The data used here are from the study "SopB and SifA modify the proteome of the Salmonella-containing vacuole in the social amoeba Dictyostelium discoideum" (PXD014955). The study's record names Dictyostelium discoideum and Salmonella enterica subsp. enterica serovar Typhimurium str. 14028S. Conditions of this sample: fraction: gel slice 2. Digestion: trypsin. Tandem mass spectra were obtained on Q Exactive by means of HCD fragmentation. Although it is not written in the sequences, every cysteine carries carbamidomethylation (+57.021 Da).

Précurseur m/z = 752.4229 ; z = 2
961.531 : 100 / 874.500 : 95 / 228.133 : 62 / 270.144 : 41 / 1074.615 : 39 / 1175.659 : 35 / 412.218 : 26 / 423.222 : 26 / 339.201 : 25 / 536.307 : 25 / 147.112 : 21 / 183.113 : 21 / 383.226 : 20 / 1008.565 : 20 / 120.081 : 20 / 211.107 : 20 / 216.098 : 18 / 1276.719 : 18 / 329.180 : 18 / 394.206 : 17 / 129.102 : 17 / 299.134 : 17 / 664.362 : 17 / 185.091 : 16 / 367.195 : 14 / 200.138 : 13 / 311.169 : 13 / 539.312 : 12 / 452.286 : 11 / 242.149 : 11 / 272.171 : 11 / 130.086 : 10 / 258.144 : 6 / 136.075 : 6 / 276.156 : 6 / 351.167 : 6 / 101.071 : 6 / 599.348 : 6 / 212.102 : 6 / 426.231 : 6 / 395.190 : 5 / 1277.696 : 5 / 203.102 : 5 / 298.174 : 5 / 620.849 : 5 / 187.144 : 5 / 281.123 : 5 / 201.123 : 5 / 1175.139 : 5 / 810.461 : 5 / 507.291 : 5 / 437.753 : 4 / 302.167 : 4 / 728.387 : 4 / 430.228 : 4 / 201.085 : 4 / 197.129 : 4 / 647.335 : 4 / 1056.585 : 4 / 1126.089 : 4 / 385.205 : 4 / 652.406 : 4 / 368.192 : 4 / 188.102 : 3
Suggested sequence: LNTTLSPLQLFEK
Confidence in the match: 0.99
PTMs: none
Formula: C69H114N16O21
Error: -2.1 ppm
Bond coverage: 10 of 12
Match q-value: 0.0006
Source protein: S5 DRBM domain-containing protein (DDB_G0293090, Q54CA5)
Organism: Dictyostelium discoideum
Precursor neutral mass: 1502.831 Da
Order taken from the database: L1-N2, P7-L8
Peak assignments:
- 101.071: imm. Q
- 120.081: imm. F
- 129.102: y(1)-H2O
- 130.086: y(1)-NH3
- 147.112: y(1)
- 183.113: LS-H2O internal
- 185.091: SP internal
- 188.102: NT-CO internal
- 200.138: a(2)
- 201.123: LS internal
- 203.102: TT internal
- 211.107: b(2)-NH3
- 216.098: NT internal
- 228.133: b(2)
- 242.149: LQ internal
- 258.144: y(2)-H2O
- 276.156: y(2)
- 298.174: LSP internal
- 302.167: TLS internal
- 311.169: b(3)-H2O
- 329.180: b(3)
- 339.201: PLQ internal
- 412.218: b(4)-H2O
- 423.222: y(3)
- 426.231: SPLQ internal
- 430.228: b(4)
- 437.753: y(7) 2+
- 452.286: PLQL internal
- 536.307: y(4)
- 647.335: y(5)-NH3
- 664.362: y(5)
- 874.500: y(7)
- 961.531: y(8)
- 1074.615: y(9)
- 1175.659: y(10)
- 1276.719: y(11)